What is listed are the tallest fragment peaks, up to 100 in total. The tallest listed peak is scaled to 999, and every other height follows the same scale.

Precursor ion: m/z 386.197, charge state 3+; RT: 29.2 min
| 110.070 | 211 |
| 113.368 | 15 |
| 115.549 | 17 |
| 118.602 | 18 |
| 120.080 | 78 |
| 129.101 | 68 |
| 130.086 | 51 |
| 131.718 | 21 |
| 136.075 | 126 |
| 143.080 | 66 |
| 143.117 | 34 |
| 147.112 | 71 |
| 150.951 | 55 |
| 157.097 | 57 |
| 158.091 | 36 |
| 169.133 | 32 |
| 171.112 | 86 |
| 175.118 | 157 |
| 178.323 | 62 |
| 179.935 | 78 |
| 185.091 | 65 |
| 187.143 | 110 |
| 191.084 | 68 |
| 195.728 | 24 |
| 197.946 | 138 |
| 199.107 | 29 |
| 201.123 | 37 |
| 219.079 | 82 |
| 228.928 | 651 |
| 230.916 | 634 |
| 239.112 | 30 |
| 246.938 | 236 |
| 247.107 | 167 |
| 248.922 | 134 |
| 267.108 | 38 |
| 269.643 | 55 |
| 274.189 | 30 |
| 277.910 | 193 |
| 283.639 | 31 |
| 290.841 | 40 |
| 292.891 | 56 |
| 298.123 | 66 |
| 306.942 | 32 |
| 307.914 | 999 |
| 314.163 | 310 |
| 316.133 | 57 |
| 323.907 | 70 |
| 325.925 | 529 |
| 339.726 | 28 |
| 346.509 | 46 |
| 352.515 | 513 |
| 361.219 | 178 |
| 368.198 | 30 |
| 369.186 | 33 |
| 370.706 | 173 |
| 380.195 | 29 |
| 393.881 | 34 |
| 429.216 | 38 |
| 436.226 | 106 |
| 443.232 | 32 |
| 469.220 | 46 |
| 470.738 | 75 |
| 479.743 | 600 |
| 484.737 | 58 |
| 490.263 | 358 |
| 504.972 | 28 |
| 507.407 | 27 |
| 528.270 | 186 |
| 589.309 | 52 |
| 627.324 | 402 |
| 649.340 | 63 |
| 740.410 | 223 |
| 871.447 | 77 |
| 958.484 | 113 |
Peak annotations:
* 175.118 = y(1)
* 274.189 = y(2)
* 361.219 = y(3)
* 490.263 = y(4)
* 627.324 = y(5)
* 314.163 = y(5)++
* 740.410 = y(6)
* 370.706 = y(6)++
* 871.447 = y(7)
* 436.226 = y(7)++
* 958.484 = y(8)
* 479.743 = y(8)++
* 528.270 = y(9)++
* 352.515 = y(9)+++
* 199.107 = b(2)
* 158.091 = y(1)-NH3
* 470.738 = y(8)-H2O++
* 171.112 = a(2)
* 380.195 = parent-H2O+++
* 298.123 = internal-PSM-H2O
* 316.133 = internal-PSM
* 429.216 = internal-PSML
* 469.220 = internal-SMLH
* 110.070 = imm H
Proposed peptide: TPSMLHESVR (prob. 99%)
PTMs: none
Chemical formula: C48H81N15O16S
Calculated mass: 1155.5706 Da
Cleavages seen: 9 of 9
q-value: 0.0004
Source protein: BY PROTMAP: gi|472584333|gb|EMS21927.1| Rho guanyl-nucleotide exchange factor [Rhodosporidium toruloides NP11] gi|647395334|emb|CDR36662.1| RHTO0S02e05182g1_1 [Rhodosporidium toruloides] (FGENESH: predicted gene_8.330, A0A0K3CFW5)
Position in protein: 875-884
Taxon: Rhodotorula toruloides
Observed mass: 1155.569 Da
Order taken from the database: none

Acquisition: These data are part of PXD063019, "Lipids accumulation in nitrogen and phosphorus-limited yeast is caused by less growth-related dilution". The study covers Yarrowia lipolytica and Rhodotorula toruloides. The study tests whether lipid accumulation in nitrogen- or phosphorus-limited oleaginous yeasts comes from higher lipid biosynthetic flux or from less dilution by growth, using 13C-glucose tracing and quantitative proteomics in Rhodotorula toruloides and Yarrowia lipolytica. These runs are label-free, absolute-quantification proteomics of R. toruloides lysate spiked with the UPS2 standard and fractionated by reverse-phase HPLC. Sample details: strain: IFO0880; material: cells; method: label-free data-dependent acquisition, Orbitrap Fusion Lumos. Proteins were proteolysed with trypsin. The experiment used HCD for fragmentation.